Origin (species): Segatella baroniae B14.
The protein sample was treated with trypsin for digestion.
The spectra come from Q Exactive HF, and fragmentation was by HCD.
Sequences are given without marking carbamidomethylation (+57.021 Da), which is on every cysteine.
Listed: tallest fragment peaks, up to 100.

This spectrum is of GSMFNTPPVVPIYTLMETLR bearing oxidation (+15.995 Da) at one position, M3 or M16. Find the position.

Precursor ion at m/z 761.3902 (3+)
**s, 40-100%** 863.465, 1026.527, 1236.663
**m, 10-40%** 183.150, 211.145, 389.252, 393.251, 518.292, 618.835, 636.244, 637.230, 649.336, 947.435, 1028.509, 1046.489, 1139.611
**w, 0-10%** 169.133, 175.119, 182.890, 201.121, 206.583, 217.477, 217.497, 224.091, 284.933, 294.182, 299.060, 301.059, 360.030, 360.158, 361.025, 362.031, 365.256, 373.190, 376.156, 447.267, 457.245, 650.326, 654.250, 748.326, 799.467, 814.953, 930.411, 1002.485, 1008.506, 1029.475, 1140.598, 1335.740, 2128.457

The assignment to M3 agrees with y7+ at 863.465, y8+ at 1026.527 and y10+ at 1236.663, while the assignment to M16 does not. The site turns out to be M3: GSM[+15.9949]FNTPPVVPIYTLMETLR.

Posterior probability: 99%
Explained peaks: 175.119 (y1+), 389.252 (y3+), 518.292 (y4+), 649.336 (y5+), 863.465 (y7+), 1026.527 (y8+), 1139.611 (y9+), 1236.663 (y10+), 618.835 (y10++), 1335.740 (y11+), 814.953 (y14++), 654.250 (b6+), 947.435 (b9+), 1046.489 (b10+), 1008.506 (y8-H2O+), 636.244 (b6-H2O+), 637.230 (b6-NH3+), 930.411 (b9-NH3+), 1029.475 (b10-NH3+), 183.150 (int PI-CO), 211.145 (int PI), 294.182 (int PPV), 393.251 (int PPVV)